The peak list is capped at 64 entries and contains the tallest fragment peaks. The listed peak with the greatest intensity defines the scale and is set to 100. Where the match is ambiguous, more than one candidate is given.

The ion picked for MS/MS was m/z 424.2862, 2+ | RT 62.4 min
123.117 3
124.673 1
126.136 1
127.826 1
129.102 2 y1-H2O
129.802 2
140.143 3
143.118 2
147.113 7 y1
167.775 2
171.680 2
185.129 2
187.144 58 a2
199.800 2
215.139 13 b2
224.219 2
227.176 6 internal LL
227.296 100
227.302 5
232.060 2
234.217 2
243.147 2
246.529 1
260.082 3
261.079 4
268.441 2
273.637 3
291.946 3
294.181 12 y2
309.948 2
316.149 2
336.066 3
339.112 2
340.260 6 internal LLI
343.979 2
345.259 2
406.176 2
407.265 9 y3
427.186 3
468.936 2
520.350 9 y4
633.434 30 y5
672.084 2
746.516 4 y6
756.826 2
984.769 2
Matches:
1. TLLILFK (prob. 98%)
Modified residues: none; Chemical formula: C43H74N8O9; Monoisotopic mass: 846.5579 Da; Precursor mass error: -0.0 ppm; Matched intensity: 47%; Bond coverage: 6 of 6; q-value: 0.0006; Precursor neutral mass: 846.558 Da

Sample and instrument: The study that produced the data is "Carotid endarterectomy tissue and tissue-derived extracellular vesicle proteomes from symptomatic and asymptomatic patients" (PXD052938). Sampled organism(s): Homo sapiens. Carotid endarterectomy specimens from symptomatic and asymptomatic patients were dissected into the maximally diseased plaque zone and adjacent marginal zones. Extracellular vesicles were isolated from each region and profiled by label-free proteomics alongside a subset of intact tissues. The aim is to see how the plaque vesicle proteome differs by symptom status and tissue region. The digestion used trypsin. Tandem mass spectra were obtained on Orbitrap Exploris 480 by means of HCD fragmentation.